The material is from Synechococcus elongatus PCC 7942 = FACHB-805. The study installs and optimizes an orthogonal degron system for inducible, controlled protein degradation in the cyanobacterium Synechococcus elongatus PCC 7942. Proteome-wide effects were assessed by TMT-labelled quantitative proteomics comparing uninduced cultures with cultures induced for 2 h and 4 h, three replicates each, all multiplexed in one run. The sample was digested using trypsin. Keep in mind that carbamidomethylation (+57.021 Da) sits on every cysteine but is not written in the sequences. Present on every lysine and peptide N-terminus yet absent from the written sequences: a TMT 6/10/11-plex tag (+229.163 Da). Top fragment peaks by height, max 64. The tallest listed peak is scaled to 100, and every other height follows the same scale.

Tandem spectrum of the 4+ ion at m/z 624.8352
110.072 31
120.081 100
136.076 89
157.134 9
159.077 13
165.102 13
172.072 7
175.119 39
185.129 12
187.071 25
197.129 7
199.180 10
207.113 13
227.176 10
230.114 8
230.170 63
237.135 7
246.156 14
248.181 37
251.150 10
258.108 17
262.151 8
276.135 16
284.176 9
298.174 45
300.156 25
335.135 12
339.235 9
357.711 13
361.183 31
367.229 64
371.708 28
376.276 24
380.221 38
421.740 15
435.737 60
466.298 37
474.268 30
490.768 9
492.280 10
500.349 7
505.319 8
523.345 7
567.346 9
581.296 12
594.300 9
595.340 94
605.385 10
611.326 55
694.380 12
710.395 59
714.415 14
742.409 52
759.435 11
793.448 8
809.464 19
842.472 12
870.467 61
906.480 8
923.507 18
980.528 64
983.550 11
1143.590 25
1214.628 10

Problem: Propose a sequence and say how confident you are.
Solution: HVEFQILADAYGNVVHLGER [0.99]

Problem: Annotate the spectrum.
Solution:
| m/z | ion |
|---|---|
| 110.072 | imm H |
| 120.081 | imm F |
| 136.076 | imm Y |
| 157.134 | internal LA-CO |
| 159.077 | internal AD-CO |
| 172.072 | internal GN |
| 175.119 | y1 |
| 185.129 | internal LA |
| 187.071 | internal AD |
| 199.180 | internal IL-CO |
| 227.176 | internal IL |
| 230.170 | cleaved tag |
| 237.135 | internal VH |
| 251.150 | internal HL |
| 258.108 | internal ADA |
| 276.135 | internal FQ |
| 298.174 | b3²⁺ |
| 300.156 | internal LAD |
| 335.135 | internal YGN |
| 339.235 | a1 |
| 361.183 | y3 |
| 367.229 | b1 |
| 371.708 | b4²⁺ |
| 435.737 | b5²⁺ |
| 466.298 | b2 |
| 474.268 | y4 |
| 490.768 | y9²⁺ |
| 492.280 | b6²⁺ |
| 567.346 | a3 |
| 594.300 | y5-NH3 |
| 595.340 | b3 |
| 611.326 | y5 |
| 710.395 | y6 |
| 714.415 | a4 |
| 742.409 | b4 |
| 809.464 | y7 |
| 842.472 | a5 |
| 870.467 | b5 |
| 906.480 | y8-NH3 |
| 923.507 | y8 |
| 980.528 | y9 |
| 983.550 | b6 |
| 1143.590 | y10 |
| 1214.628 | y11 |

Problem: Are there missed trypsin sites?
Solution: No, none.

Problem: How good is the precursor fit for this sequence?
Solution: Computed m/z 624.8354, giving -0.3 ppm error.